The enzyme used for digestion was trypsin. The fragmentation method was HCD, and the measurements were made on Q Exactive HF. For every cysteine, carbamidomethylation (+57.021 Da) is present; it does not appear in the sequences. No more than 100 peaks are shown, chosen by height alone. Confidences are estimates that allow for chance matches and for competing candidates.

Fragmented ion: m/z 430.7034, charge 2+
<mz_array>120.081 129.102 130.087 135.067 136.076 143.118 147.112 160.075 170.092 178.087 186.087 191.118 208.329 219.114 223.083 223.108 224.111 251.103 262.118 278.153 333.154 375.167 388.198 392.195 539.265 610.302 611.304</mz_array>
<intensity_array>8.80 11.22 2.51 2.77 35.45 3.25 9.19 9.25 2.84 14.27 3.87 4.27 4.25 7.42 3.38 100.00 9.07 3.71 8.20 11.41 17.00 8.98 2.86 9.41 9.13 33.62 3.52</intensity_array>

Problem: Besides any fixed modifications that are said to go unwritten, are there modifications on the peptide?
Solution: No modifications to list.

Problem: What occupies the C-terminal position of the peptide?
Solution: The residue is lysine (K).

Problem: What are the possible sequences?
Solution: YSANFMK (90%)

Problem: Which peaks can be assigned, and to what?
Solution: imm(F) 120.08; y1-H2O 129.10; y1-NH3 130.09; imm(Y) 136.08; y1 147.11; int(AN) 186.09; a2 223.11; a2 isotope 224.11; b2 251.10; int(NF) 262.12; y2 278.15; int(ANF) 333.15; y4 539.27; y5 610.30; y5 isotope 611.30

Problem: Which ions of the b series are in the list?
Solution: b2.

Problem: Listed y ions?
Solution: y1, y2, y4 and y5.

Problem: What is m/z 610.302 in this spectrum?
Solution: Identity of m/z 610.302: y5 - the last 5 residues (ANFMK), charge 1+.